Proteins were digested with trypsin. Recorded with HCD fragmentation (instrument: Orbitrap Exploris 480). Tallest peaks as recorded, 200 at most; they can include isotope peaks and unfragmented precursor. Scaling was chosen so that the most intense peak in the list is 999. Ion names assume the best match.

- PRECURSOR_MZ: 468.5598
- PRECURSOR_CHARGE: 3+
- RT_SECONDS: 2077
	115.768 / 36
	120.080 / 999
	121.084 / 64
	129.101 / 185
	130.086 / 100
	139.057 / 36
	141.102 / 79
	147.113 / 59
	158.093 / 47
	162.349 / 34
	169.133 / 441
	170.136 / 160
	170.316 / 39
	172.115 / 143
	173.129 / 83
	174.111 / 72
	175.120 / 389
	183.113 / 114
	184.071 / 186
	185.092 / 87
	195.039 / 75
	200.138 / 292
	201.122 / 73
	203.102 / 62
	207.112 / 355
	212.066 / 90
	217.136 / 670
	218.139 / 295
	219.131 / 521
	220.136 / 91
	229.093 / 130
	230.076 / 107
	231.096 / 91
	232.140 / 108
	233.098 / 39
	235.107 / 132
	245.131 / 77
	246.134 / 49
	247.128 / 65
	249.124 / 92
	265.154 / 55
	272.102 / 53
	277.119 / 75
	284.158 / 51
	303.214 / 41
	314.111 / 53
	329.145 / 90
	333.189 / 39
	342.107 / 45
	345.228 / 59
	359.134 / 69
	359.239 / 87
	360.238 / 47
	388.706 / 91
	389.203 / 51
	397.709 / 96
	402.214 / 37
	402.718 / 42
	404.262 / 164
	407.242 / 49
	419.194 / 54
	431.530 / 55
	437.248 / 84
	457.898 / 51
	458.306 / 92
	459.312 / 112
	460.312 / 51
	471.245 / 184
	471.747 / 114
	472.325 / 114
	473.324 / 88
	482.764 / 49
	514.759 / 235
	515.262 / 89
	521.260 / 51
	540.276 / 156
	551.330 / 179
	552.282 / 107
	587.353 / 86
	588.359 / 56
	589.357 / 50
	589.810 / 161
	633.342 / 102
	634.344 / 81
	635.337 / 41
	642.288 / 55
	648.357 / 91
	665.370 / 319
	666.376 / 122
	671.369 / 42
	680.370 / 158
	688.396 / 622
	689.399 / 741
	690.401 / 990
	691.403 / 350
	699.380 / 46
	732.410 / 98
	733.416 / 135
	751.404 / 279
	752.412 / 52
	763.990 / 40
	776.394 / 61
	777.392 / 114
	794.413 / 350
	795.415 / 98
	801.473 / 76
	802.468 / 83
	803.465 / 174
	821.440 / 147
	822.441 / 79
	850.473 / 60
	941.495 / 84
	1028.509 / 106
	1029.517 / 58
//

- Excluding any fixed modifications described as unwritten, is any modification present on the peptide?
  No modifications to list.

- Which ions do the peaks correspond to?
  120.080 = imm. F | 121.084 = imm. F 13C | 158.093 = y1-NH3 | 175.120 = y1 | 212.066 = b2-NH3 | 229.093 = b2 | 303.214 = y2 | 333.189 = y5^2+ | 359.134 = b3-NH3 | 388.706 = y6-H2O^2+ | 389.203 = y6-H2O^2+ 13C | 397.709 = y6^2+ | 404.262 = y3 | 471.245 = y7^2+ | 471.747 = y7^2+ 13C | 514.759 = y8^2+ | 515.262 = y8^2+ 13C | 551.330 = y4 | 648.357 = y5-NH3 | 665.370 = y5 | 666.376 = y5 13C | 776.394 = y6-H2O | 777.392 = y6-NH3 | 794.413 = y6 | 795.415 = y6 13C | 941.495 = y7 | 1028.509 = y8 | 1029.517 = y8 13C

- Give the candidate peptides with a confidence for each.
  NNFSFENFTKR (99%)
Likely interfering peptide: NLVDNVAKDYVR [z=3] - 437.248 = y3 | 680.370 = y5 | 751.404 = y6 | 850.473 = y7